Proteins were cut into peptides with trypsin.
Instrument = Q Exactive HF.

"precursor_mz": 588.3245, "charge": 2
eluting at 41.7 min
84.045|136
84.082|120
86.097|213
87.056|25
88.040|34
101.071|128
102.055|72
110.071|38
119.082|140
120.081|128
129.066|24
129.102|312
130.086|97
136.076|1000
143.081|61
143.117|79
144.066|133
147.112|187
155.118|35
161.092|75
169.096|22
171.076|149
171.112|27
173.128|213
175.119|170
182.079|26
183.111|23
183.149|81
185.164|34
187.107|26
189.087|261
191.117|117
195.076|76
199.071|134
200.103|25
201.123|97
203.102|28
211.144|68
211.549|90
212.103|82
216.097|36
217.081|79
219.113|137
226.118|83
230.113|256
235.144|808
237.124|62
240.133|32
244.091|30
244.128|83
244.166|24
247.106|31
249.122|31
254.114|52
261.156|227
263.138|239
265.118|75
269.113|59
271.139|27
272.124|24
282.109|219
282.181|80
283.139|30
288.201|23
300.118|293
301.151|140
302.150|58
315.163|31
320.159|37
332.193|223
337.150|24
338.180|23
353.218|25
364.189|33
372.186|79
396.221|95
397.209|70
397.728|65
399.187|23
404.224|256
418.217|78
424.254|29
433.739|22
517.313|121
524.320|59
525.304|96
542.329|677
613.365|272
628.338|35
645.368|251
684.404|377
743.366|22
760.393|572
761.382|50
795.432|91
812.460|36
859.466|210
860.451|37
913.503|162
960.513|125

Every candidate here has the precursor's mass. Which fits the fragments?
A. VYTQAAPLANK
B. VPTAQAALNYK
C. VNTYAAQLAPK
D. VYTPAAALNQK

(A)
Count the b and y ions that match: 10 for A, 2 for B, 3 for C and 5 for D.

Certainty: confident
What each peak is: {"84.045": "Imm-Q-NH3", "84.082": "Imm-K-NH3", "86.097": "Imm-L/I", "87.056": "Imm-N", "101.071": "Imm-Q", "129.102": "y1-H2O", "130.086": "y1-NH3", "136.076": "Imm-Y", "147.112": "y1", "235.144": "a2", "240.133": "internal AAP", "244.128": "y2-NH3", "261.156": "y2", "263.138": "b2", "271.139": "internal QAA", "282.181": "internal APL", "283.139": "internal TQA-H2O", "301.151": "internal TQA", "302.150": "internal TQA 13C", "315.163": "y3-NH3", "332.193": "y3", "353.218": "internal AAPL", "364.189": "b3", "372.186": "internal TQAA", "396.221": "internal PLAN", "525.304": "y5-NH3", "542.329": "y5", "613.365": "y6", "684.404": "y7", "795.432": "y8-NH3", "812.460": "y8", "913.503": "y9"}